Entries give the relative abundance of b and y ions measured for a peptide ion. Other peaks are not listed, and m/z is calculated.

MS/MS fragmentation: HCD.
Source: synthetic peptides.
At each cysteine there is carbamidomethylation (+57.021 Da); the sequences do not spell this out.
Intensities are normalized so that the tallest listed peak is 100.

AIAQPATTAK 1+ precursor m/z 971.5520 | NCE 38
    (147.11,12%) "y1"
    (185.13,79%) "b2"
    (218.15,29%) "y2"
    (256.17,23%) "b3"
    (319.20,35%) "y3"
    (384.22,13%) "b4"
    (420.25,26%) "y4"
    (588.34,100%) "y6"

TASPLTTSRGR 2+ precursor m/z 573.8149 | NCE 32
    (173.09,35%) "b2"
    (175.12,14%) "y1"
    (232.14,6%) "y2"
    (260.12,14%) "b3"
    (339.19,2%) "y6 2+"
    (357.18,2%) "b4"
    (444.26,100%) "y8 2+"
    (458.25,5%) "b9 2+"
    (470.26,10%) "b5"
    (475.27,3%) "y4"
    (487.77,81%) "y9 2+"
    (523.29,18%) "y10 2+"
    (571.31,3%) "b6"
    (576.32,7%) "y5"
    (677.37,11%) "y6"
    (790.45,4%) "y7"
    (887.51,18%) "y8"
    (915.49,3%) "b9"
    (972.51,5%) "b10"
    (974.54,5%) "y9"

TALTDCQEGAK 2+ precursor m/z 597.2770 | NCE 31
    (147.11,24%) "y1"
    (173.09,78%) "b2"
    (218.15,11%) "y2"
    (275.17,12%) "y3"
    (286.18,20%) "b3"
    (346.66,3%) "y6 2+"
    (387.22,7%) "b4"
    (404.21,8%) "y4"
    (454.69,9%) "y8 2+"
    (511.23,25%) "y9 2+"
    (692.30,19%) "y6"
    (807.33,57%) "y7"
    (908.38,100%) "y8"
    (1021.46,44%) "y9"
    (1092.50,5%) "y10"

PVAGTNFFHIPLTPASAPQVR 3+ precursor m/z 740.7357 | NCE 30
    (175.12,16%) "y1"
    (197.13,57%) "b2"
    (268.17,24%) "b3"
    (325.19,8%) "b4"
    (413.23,34%) "y8 2+"
    (463.76,13%) "y9 2+"
    (486.24,90%) "b9 2+"
    (499.30,12%) "y4"
    (542.78,29%) "b10 2+"
    (568.82,21%) "y11 2+"
    (570.34,5%) "y5"
    (625.37,4%) "y12 2+"
    (647.85,10%) "b12 2+"
    (657.37,19%) "y6"
    (687.35,7%) "b7"
    (698.37,11%) "b13 2+"
    (728.40,16%) "y7"
    (782.42,10%) "b15 2+"
    (825.46,100%) "y8"
    (834.41,13%) "b8"
    (840.96,6%) "y15 2+"
    (926.51,27%) "y9"
    (948.51,5%) "y17 2+"
    (971.47,26%) "b9"
    (977.02,8%) "y18 2+"
    (1012.54,30%) "y19 2+"
    (1062.07,10%) "y20 2+"
    (1084.56,29%) "b10"
    (1136.64,99%) "y11"
    (1181.61,5%) "b11"

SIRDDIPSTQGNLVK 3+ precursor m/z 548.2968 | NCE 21
    (147.11,10%) "y1"
    (201.12,10%) "b2"
    (380.22,13%) "y7 2+"
    (399.21,27%) "b7 2+"
    (442.73,9%) "b8 2+"
    (472.26,94%) "y9 2+"
    (493.25,5%) "b9 2+"
    (530.33,16%) "y5"
    (587.28,17%) "b5"
    (658.39,14%) "y6"
    (699.35,10%) "b13 2+"
    (700.36,100%) "b6"
    (748.89,6%) "b14 2+"
    (759.44,13%) "y7"
    (846.47,23%) "y8"
    (884.45,7%) "b8"
    (943.52,19%) "y9"
    (1171.63,5%) "y11"